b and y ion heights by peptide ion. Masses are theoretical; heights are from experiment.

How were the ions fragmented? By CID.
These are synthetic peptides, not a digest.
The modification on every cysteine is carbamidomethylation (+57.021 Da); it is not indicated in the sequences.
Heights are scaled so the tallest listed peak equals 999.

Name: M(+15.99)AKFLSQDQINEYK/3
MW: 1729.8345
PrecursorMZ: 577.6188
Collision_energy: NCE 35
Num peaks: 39
174.091 1 b(3)++
219.080 34 b(2)
220.113 2 y(3)++
277.134 4 y(4)++
304.167 27 b(5)++
310.176 263 y(2)
333.676 44 y(5)++
347.175 138 b(3)
347.683 138 b(6)++
397.706 115 y(6)++
411.713 257 b(7)++
439.219 108 y(3)
455.219 186 y(7)++
469.226 579 b(8)++
494.243 48 b(4)
519.249 400 y(8)++
533.255 926 b(9)++
553.262 999 y(4)
562.765 264 y(9)++
589.797 298 b(10)++
607.327 270 b(5)
619.307 22 y(10)++
646.819 104 b(11)++
666.346 672 y(5)
692.841 39 y(11)++
694.359 266 b(6)
711.340 387 b(12)++
756.888 130 y(12)++
792.872 281 b(13)++
794.404 362 y(6)
822.418 152 b(7)
909.431 488 y(7)
937.445 100 b(8)
1037.490 31 y(8)
1065.503 60 b(9)
1124.522 8 y(9)
1178.587 13 b(10)
1237.606 1 y(10)
1292.630 1 b(11)

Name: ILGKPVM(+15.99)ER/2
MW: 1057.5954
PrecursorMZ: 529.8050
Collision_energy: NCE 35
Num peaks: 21
175.119 16 y(1)
227.175 58 b(2)
255.176 1 b(5)++
284.197 24 b(3)
304.162 7 y(2)
324.163 17 y(5)++
388.210 37 y(6)++
412.292 55 b(4)
416.721 284 y(7)++
442.749 2 b(8)++
451.197 14 y(3)
473.263 201 y(8)++
509.345 9 b(5)
550.265 12 y(4)
608.413 6 b(6)
647.318 999 y(5)
755.448 4 b(7)
775.413 16 y(6)
832.435 267 y(7)
884.491 24 b(8)
945.519 14 y(8)

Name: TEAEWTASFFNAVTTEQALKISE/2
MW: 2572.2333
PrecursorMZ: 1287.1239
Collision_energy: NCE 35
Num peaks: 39
431.177 37 b(4)
476.271 347 y(4)
589.356 180 y(5)
617.257 130 b(5)
645.351 67 y(12)++
660.393 127 y(6)
702.372 53 y(13)++
718.304 149 b(6)
788.451 153 y(7)
789.341 174 b(7)
849.441 96 y(15)++
876.373 205 b(8)
917.494 298 y(8)
928.475 162 y(17)++
978.999 148 y(18)++
1018.542 379 y(9)
1023.442 284 b(9)
1072.039 280 y(19)++
1113.539 392 b(20)++
1119.589 999 y(10)
1136.560 215 y(20)++
1170.081 489 b(21)++
1172.079 227 y(21)++
1218.658 437 y(11)
1236.600 122 y(22)++
1289.695 5 y(12)
1355.590 231 b(12)
1403.738 499 y(13)
1454.659 355 b(13)
1550.806 538 y(14)
1555.706 152 b(14)
1656.754 47 b(15)
1697.875 262 y(15)
1784.906 387 y(16)
1785.797 366 b(16)
1855.944 237 y(17)
1913.855 140 b(17)
1956.991 97 y(18)
1984.892 52 b(18)

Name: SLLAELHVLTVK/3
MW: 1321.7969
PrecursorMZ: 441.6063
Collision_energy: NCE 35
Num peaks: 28
147.113 10 y(1)
174.118 127 y(3)++
201.123 954 b(2)
246.181 5 y(2)
280.194 2 y(5)++
314.207 185 b(3)
347.229 27 y(3)
348.724 20 y(6)++
382.719 12 b(7)++
385.245 31 b(4)
432.253 44 b(8)++
460.313 62 y(4)
469.787 77 y(8)++
488.795 3 b(9)++
505.306 999 y(9)++
514.287 23 b(5)
539.319 5 b(10)++
588.853 8 b(11)++
618.390 91 y(11)++
627.371 2 b(6)
696.440 34 y(6)
764.430 2 b(7)
809.524 18 y(7)
863.499 2 b(8)
938.567 14 y(8)
976.583 11 b(9)
1009.604 2 y(9)
1077.630 1 b(10)

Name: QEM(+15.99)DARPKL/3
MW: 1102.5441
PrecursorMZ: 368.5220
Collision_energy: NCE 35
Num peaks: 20
132.102 5 y(1)
257.179 4 y(4)++
258.108 3 b(2)
260.197 1 y(2)
292.698 999 y(5)++
350.211 92 y(6)++
357.250 91 y(3)
374.158 1 b(6)++
405.144 1 b(3)
422.685 1 b(7)++
423.729 62 y(7)++
486.732 13 b(8)++
488.250 7 y(8)++
513.351 1 y(4)
520.171 107 b(4)
584.388 1 y(5)
591.208 1 b(5)
699.415 1 y(6)
747.309 1 b(6)
844.362 1 b(7)

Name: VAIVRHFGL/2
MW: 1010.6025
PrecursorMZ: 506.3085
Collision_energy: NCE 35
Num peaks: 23
171.113 91 b(2)
189.123 29 y(2)
237.129 1 y(4)++
270.187 7 b(5)++
284.197 105 b(3)
315.180 3 y(5)++
336.192 122 y(3)
338.716 71 b(6)++
364.714 90 y(6)++
383.265 27 b(4)
412.250 298 b(7)++
421.256 999 y(7)++
440.761 349 b(8)++
456.774 632 y(8)++
473.251 93 y(4)
539.366 124 b(5)
629.352 292 y(5)
676.425 499 b(6)
728.420 474 y(6)
823.494 31 b(7)
841.504 303 y(7)
880.515 17 b(8)
912.541 54 y(8)